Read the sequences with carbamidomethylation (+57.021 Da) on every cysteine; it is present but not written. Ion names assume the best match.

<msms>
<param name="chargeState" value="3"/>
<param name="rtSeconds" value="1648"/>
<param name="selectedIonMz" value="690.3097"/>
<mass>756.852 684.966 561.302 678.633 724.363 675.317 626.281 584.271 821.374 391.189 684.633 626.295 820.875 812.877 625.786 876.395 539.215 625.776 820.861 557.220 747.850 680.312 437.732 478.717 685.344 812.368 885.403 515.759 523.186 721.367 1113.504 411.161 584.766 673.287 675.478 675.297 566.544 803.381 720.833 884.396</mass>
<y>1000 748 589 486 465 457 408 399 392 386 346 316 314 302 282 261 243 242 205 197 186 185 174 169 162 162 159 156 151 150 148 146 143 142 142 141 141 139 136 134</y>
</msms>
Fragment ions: y12++ 756.852; p-NH3+++ 13C 684.966; y5 561.302; y6 724.363; y11++ 675.317; y13++ 13C 821.374; p-NH3+++ 684.633; y13++ 820.875; y13-NH3++ 13C 812.877; y10++ 625.786; y14-NH3++ 876.395; y12-H2O++ 747.850; b8++ 478.717; y13-NH3++ 812.368; y9 1113.504; b4-H2O 411.161; b11++ 673.287; y7 884.396
Proposed peptide: EGNQQYVHQTCYGISER - confident, 99%
Theoretical neutral mass: 2067.9069 Da; Precursor mass error: +0.2 ppm; Intensity explained: 56%; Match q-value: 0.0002; From protein: Proline--tRNA ligase (proS, A0ABY6HV82); Position in protein: 271-287; Order taken from the database: E1-Q4, Q9-T10, G13-R17

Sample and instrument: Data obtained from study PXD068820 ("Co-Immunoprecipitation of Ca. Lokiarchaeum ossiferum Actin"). Species sampled: Candidatus Lokiarchaeum ossiferum. Proteolysis: trypsin. Instrument | timsTOF HT.